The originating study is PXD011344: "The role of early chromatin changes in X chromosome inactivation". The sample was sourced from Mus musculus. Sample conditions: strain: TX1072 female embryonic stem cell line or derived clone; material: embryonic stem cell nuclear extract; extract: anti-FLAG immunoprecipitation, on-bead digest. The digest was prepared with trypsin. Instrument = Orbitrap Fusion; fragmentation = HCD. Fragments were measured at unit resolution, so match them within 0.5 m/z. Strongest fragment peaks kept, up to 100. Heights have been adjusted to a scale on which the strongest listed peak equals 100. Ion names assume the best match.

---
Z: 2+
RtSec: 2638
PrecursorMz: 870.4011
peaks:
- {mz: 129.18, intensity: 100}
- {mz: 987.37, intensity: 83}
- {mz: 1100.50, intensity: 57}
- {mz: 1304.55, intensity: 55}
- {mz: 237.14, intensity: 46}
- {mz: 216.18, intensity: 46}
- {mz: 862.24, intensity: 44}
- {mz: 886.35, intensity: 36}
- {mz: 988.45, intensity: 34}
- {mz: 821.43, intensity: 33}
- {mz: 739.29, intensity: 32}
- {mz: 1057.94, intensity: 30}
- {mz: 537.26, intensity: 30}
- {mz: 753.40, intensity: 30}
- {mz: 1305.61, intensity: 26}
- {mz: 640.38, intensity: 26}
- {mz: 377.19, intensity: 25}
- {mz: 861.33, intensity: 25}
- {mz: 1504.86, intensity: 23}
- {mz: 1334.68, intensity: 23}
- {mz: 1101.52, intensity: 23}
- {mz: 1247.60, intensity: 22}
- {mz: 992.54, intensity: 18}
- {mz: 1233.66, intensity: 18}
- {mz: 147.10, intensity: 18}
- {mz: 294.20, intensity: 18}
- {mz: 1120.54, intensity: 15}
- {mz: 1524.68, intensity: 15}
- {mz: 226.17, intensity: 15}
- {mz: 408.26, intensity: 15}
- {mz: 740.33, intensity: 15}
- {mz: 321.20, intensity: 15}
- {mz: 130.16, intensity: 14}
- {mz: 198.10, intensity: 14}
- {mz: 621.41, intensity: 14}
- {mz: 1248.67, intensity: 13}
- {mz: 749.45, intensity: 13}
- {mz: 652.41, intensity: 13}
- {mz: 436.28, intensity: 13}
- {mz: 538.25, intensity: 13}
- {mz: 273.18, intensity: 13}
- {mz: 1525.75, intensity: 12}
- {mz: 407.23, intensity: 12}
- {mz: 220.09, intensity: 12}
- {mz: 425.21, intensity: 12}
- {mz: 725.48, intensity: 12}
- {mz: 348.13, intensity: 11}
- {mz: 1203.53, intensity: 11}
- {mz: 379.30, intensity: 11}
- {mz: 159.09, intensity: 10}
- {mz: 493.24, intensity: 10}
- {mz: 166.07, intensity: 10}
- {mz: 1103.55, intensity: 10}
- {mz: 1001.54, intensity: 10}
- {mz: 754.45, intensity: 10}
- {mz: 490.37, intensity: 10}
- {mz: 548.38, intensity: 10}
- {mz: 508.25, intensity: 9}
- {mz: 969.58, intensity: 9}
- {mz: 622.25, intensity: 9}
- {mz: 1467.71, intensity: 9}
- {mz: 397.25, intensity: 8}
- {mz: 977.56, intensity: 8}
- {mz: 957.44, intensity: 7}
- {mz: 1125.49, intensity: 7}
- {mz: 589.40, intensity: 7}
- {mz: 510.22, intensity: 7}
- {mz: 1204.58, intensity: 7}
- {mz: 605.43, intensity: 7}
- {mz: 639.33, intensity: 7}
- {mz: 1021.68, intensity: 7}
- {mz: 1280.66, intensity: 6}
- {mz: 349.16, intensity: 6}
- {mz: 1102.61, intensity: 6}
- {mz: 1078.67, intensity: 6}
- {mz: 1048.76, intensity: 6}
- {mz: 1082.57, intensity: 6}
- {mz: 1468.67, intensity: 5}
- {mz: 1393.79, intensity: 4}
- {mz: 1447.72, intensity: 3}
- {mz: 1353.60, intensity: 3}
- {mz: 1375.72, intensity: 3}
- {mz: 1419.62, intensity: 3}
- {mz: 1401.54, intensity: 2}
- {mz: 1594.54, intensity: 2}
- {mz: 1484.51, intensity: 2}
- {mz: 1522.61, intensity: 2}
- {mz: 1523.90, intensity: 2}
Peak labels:
y(1)-H2O	129.18
y(9)	987.37
y(10)	1100.50
y(12)	1304.55
b(2)	216.18
precursor-NH3++	862.24
y(8)	886.35
y(9) isotope	988.45
y(7)	739.29
y(5)	537.26
b(7)	753.40
y(12) isotope	1305.61
b(6)	640.38
precursor-H2O++	861.33
y(10) isotope	1101.52
y(11)	1247.60
y(1)	147.10
y(14)	1524.68
a(4)	408.26
y(7) isotope	740.33
y(3)	321.20
b(2)-H2O	198.10
y(11) isotope	1248.67
y(6)	652.41
b(4)	436.28
y(5) isotope	538.25
b(3)	273.18
y(14) isotope	1525.75
a(7) or y(13)-H2O++	725.48
b(11)	1203.53
b(5)	493.24
b(9)	1001.54
b(7) isotope	754.45
y(13)	1467.71
b(11) isotope	1204.58
y(10)-H2O	1082.57
y(13) isotope	1468.67
b(13)	1419.62
b(13)-H2O	1401.54
b(14)	1522.61
Sequences that fit:
- SKGYGFITFSDSECAK (0.99)
Chemical formula: C77H114N18O26S; Share of listed intensity explained: 62%; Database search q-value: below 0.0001